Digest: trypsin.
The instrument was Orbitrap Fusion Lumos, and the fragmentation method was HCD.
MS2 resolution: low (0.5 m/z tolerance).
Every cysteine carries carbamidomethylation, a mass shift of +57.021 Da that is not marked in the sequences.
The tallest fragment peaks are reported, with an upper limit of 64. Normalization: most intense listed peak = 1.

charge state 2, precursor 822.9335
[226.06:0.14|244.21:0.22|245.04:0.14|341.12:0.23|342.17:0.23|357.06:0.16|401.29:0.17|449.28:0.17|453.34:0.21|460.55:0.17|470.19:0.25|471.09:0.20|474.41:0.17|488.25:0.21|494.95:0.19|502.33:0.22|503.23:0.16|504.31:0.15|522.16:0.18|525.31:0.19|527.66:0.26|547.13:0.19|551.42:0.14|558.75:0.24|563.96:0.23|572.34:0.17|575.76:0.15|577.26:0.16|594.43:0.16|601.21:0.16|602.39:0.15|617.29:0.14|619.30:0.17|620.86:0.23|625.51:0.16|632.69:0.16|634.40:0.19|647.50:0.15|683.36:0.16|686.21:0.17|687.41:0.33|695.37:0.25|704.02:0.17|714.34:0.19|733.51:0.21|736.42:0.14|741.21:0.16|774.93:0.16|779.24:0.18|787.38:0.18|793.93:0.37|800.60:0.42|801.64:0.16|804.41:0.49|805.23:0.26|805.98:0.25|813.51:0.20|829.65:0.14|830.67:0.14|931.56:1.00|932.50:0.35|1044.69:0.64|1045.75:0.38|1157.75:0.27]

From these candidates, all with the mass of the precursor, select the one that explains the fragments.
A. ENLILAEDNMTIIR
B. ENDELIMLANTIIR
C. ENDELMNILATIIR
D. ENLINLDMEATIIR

B
Per candidate, the matched b and y ions number 5 for A, 11 for B, 8 for C and 6 for D.

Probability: 99%
What each peak is: 226.06: b2-H2O | 244.21: b2 | 341.12: b3-H2O | 342.17: b3-NH3 | 401.29: y3 | 470.19: b4-H2O | 488.25: b4 | 502.33: y4 | 601.21: b5 | 687.41: y6 | 714.34: b6 | 800.60: y7 | 801.64: y7 13C | 931.56: y8 | 932.50: y8 13C | 1044.69: y9 | 1045.75: y9 13C | 1157.75: y10